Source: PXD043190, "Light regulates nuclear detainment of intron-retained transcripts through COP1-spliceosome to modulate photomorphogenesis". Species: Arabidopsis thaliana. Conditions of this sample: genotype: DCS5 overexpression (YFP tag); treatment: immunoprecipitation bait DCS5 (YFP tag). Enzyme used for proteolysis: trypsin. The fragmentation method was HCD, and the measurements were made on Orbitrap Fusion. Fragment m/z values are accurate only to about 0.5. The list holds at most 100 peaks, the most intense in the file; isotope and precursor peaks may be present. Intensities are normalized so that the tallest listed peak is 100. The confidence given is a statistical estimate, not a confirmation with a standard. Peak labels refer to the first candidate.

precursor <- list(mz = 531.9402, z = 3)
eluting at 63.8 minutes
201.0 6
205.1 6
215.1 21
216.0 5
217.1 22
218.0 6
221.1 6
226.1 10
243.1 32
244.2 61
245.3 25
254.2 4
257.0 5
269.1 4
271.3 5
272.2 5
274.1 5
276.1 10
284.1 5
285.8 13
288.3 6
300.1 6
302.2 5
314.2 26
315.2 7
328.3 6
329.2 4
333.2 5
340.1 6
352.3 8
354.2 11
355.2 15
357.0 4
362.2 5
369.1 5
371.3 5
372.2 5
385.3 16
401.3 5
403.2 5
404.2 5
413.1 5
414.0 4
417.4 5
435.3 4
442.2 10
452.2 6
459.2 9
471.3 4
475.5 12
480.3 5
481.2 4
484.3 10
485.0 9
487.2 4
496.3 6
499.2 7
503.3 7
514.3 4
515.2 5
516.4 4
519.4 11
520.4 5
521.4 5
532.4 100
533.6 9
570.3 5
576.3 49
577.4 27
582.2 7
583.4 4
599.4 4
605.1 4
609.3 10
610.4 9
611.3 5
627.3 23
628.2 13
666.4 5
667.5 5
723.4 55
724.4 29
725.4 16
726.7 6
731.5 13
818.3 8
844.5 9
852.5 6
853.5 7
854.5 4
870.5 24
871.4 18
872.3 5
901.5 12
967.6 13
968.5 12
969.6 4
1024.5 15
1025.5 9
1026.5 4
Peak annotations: 244.2 [y(2) +PK], 372.2 [y(3) +Q], 519.4 [y(4) +F], 576.3 [y(5) +G], 723.4 [y(6) +F], 870.5 [y(7) +F], 967.6 [y(8) +P], 484.3 [y(8) 2+], 1024.5 [y(9) +G], 243.1 [b(2) +LE], 385.3 [b(4) +AA], 442.2 [b(5) +G], 570.3 [b(6) +Q], 627.3 [b(7) +G], 355.2 [y(3)-NH3], 609.3 [b(7)-H2O], 215.1 [a(2)], 226.1 [y(2)-H2O or b(2)-NH3], 314.2 [b(3) or b(7) 2+], 1025.5 [y(9) 13C]
Possible sequences:
1) LEAAGQGPFFGFQPK (confidence 0.99)
Elemental formula: C76H108N18O20
Monoisotopic mass: 1592.7987 Da
Mass error: +0.0 ppm
Explained intensity: 38%
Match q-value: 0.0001
From protein: Light-harvesting complex-like protein OHP2, chloroplastic (OHP2, Q9FEC1)
Residues: 114-128
Taxon: Arabidopsis thaliana
Order not fixed by the main ion series: L1-E2, P14-K15